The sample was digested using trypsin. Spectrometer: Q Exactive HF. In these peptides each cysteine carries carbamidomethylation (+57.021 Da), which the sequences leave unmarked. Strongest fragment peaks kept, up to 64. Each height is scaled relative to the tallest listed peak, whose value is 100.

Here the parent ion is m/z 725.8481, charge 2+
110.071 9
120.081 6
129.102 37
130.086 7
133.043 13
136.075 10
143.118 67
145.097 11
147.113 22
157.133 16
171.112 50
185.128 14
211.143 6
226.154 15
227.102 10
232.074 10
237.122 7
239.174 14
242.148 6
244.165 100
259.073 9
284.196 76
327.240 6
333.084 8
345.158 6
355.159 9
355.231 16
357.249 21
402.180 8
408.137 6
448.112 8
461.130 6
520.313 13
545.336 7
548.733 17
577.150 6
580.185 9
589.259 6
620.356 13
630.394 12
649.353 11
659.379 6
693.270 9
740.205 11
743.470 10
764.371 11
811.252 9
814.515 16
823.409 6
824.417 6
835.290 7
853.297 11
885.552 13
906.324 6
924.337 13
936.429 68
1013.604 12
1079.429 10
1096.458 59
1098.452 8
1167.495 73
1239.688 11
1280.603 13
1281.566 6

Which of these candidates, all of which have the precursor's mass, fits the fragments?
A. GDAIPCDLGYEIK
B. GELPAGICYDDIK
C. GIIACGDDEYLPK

It is C, GIIACGDDEYLPK. Matched b and y ions per candidate: 1 for A, 1 for B and 12 for C.

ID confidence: 99%
Peak assignments: 129.102 is y1-H2O, 130.086 is y1-NH3, 133.043 is immonium C(cam), 136.075 is immonium Y, 143.118 is a2, 147.113 is y1, 157.133 is internal IA-CO, 171.112 is b2, 185.128 is internal IA, 211.143 is internal LP, 226.154 is y2-H2O, 232.074 is internal AC, 244.165 is y2, 284.196 is b3, 327.240 is a4, 333.084 is internal CGD, 345.158 is internal IAC, 355.231 is b4, 357.249 is y3, 402.180 is internal IACG, 408.137 is internal DEY, 448.112 is internal CGDD, 520.313 is y4, 548.733 is y9(2+), 649.353 is y5, 936.429 is y8, 1079.429 is y9-NH3, 1096.458 is y9, 1167.495 is y10